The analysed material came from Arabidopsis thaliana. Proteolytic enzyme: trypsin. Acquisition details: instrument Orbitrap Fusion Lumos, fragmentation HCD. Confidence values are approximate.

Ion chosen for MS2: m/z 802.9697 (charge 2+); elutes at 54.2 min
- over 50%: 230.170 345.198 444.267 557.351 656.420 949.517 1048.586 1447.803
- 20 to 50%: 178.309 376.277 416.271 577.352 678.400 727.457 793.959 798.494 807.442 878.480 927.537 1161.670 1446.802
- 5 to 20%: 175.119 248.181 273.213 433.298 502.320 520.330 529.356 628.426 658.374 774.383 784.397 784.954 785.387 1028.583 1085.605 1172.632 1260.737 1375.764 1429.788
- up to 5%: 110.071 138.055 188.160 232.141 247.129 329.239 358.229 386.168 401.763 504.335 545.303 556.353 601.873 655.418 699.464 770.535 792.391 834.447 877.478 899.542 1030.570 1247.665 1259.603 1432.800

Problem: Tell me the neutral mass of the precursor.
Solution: 1603.925 Da, i.e. (m/z − 1.00728) × 2.

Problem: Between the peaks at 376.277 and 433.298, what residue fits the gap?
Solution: Observed difference: 57.021. Matching residue: glycine (G). Residue mass: 57.021.

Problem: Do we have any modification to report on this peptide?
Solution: Yes. On the peptide: a TMT 6/10/11-plex tag on the N-terminus and a TMT 6/10/11-plex tag on K12.

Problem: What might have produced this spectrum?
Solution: [TMT6plex]-DVIVAAETGSGK[TMT6plex]
Probability correct: 0.99

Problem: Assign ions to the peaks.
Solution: {"557.351": "b3", "949.517": "y8", "444.267": "b2", "656.420": "b4", "230.170": "cleaved tag", "1048.586": "y9", "345.198": "b1", "878.480": "y7", "727.457": "b5", "678.400": "y5", "807.442": "y6", "1161.670": "y10", "577.352": "y4", "416.271": "a2", "376.277": "y1", "798.494": "b6", "927.537": "b7", "793.959": "parent-H2O²⁺", "433.298": "y2", "1260.737": "y11", "520.330": "y3", "529.356": "a3", "1028.583": "b8", "628.426": "a4", "1172.632": "b10", "1085.605": "b9", "502.320": "y3-H2O", "1030.570": "y9-H2O", "899.542": "a7", "699.464": "a5"}

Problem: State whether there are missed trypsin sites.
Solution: No, none.

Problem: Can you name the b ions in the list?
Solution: b1, b2, b3, b4, b5, b6, b7, b8, b9 and b10.

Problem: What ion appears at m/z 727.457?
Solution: Ion: b5. m/z: 727.457. Corresponds to the first 5 residues (DVIVA), charge 1+.

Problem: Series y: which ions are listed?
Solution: y1, y2, y3, y4, y5, y6, y7, y8, y9, y10 and y11.